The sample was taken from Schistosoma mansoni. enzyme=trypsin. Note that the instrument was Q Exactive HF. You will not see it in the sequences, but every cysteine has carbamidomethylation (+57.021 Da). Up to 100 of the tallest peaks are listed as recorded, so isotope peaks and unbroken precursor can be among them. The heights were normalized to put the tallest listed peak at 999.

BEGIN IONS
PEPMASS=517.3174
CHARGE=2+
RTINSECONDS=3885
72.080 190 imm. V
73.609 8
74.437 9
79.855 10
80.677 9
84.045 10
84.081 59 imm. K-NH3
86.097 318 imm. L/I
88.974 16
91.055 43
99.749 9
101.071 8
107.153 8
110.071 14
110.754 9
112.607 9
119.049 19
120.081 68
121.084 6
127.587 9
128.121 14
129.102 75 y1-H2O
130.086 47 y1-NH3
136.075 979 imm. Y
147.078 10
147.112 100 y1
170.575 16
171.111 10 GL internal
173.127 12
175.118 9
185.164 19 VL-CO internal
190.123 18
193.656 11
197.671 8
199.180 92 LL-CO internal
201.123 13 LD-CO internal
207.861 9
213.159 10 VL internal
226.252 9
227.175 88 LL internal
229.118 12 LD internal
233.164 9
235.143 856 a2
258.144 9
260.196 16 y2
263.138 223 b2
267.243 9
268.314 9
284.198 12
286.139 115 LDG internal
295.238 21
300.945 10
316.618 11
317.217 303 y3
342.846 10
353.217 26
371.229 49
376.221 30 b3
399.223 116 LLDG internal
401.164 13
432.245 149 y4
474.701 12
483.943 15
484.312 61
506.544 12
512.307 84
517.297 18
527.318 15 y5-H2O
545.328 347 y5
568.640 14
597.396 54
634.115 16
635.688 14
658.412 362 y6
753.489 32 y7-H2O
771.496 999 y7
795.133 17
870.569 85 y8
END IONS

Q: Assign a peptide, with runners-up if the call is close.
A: YVLLLDGLK - 99%

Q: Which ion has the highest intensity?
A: m/z 771.496 is due to y7, that is, the last 7 residues (LLLDGLK), charge 1+.

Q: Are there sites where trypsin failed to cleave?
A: Zero missed sites.

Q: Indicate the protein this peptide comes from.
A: dynamin GTPase (A0A5K4EDF9), residues 562 to 570; it is shared, with other genes numbering 3.

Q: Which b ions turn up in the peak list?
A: b2 and b3.